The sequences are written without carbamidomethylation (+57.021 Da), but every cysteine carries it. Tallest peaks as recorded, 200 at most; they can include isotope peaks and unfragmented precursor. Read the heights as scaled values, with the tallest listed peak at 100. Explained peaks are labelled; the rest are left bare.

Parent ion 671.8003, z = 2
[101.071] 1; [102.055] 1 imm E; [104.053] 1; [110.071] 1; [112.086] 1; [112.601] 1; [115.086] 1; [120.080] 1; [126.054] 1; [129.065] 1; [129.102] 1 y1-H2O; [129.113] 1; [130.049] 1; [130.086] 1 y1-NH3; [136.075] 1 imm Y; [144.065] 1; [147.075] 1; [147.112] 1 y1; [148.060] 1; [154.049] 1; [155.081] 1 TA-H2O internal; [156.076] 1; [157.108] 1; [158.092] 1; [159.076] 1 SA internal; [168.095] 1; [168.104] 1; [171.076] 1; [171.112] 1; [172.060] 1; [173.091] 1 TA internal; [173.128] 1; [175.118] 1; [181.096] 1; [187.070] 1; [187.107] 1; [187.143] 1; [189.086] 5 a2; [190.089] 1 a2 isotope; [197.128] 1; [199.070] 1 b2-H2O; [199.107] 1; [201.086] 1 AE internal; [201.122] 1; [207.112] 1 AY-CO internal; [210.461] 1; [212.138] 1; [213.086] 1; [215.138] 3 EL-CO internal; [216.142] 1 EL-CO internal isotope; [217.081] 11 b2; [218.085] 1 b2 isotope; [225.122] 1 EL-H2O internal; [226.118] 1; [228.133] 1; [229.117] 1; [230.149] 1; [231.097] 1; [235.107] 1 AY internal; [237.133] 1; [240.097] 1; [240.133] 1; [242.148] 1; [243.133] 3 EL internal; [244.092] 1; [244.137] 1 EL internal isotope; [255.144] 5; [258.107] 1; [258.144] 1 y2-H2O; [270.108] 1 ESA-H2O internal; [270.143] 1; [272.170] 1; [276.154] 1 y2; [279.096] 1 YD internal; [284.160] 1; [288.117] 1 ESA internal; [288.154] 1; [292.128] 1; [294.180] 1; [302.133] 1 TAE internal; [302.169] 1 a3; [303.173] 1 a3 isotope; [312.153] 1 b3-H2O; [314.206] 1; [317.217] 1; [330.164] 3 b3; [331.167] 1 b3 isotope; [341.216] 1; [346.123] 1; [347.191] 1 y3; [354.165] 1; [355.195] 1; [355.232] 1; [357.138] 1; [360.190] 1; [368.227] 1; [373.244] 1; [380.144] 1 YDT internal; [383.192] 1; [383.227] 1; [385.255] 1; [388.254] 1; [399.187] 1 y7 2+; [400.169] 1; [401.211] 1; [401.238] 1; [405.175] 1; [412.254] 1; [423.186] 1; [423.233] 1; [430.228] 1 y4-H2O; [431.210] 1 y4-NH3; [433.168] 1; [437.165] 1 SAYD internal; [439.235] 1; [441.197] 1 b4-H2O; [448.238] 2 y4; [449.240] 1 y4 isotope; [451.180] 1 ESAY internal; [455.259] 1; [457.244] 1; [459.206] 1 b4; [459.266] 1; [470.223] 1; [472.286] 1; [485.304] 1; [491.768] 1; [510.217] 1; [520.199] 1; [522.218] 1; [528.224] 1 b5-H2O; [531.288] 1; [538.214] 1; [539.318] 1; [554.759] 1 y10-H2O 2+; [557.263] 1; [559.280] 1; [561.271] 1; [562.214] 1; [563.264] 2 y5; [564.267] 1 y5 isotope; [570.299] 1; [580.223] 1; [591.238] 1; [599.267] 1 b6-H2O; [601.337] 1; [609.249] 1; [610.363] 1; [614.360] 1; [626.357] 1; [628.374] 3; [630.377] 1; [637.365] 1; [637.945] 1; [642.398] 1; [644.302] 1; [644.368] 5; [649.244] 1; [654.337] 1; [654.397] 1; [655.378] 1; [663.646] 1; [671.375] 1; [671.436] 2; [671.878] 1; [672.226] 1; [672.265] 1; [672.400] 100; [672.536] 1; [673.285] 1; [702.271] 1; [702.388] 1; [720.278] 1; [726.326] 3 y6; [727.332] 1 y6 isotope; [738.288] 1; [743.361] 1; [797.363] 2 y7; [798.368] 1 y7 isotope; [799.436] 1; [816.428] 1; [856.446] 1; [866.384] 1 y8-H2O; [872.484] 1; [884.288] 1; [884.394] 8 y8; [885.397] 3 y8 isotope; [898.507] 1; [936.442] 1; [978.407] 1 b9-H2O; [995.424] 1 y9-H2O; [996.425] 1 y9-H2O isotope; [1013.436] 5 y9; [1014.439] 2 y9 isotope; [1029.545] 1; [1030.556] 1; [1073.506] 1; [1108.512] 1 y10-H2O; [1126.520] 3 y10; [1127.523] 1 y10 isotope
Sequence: SELESAYDTAEK, firm, 99%
Formula: C56H87N13O25 | Calculated monoisotopic mass: 1341.5936 Da | Precursor error: -5.6 ppm | Intensity explained: 32% | Cleavages seen: 10 of 11 | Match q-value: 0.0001 | Source protein: Major antigen-like (LOC116302485, A0A6P8ILG1) | Residues: 657-668 | Measured neutral mass: 1341.586 Da | Order not shown by the fragments: S1-E2

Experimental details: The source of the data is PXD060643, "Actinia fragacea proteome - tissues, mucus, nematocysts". Species: Actinia fragacea. Conditions of this sample: extract: SDT buffer protein extract, trypsin digest. The proteins had been digested by trypsin. Instrument and fragmentation method: Q Exactive HF, HCD.